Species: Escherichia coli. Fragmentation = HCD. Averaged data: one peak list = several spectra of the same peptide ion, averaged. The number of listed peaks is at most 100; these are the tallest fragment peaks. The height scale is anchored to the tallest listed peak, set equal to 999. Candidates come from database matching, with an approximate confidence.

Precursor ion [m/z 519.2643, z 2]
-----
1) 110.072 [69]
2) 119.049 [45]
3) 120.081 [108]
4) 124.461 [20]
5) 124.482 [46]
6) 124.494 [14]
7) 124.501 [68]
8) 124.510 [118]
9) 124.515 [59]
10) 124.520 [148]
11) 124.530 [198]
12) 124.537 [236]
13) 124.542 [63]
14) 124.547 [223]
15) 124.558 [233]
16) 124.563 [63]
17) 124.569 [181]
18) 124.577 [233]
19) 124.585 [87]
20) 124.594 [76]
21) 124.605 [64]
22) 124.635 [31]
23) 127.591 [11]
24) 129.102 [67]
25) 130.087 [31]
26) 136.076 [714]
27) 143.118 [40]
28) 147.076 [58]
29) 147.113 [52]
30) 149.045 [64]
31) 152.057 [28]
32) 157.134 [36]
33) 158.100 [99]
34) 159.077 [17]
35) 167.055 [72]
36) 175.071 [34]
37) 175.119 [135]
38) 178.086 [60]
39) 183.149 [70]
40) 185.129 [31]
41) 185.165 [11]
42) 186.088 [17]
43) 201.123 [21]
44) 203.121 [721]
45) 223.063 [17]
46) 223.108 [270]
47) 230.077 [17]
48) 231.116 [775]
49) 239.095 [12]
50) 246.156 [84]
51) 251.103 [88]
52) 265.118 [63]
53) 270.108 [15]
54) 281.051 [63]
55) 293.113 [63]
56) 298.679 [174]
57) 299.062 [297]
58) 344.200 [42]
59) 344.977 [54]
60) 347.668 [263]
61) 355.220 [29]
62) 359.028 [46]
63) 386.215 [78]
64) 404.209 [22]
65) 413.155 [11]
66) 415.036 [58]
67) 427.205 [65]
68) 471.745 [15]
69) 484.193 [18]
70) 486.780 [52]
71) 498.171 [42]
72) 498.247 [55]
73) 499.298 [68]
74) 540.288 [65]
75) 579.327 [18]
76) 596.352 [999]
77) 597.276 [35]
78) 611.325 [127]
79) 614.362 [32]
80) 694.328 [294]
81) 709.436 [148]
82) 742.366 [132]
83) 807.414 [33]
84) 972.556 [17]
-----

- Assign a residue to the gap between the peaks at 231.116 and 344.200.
  Subtraction gives 113.084, which matches the residue mass of leucine or isoleucine (L/I) (113.084).

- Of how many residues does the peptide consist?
  9 residues in total.

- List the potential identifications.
  MVIPLAS(ph)AR, 0.99

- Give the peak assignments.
  596.352 y6-98, 231.116 b2, 203.121 a2, 694.328 y6, 347.668 y6^2, 298.679 y6-98^2, 709.436 y7-98, 175.119 y1, 246.156 y2, 386.215 y4-98, 499.298 y5-98, 344.200 b3, 157.134 int(LA-28), 597.276 y5, 807.414 y7, 185.129 int(LA), 355.220 y7-98^2, 404.209 y7^2, 484.193 y4, 413.155 y3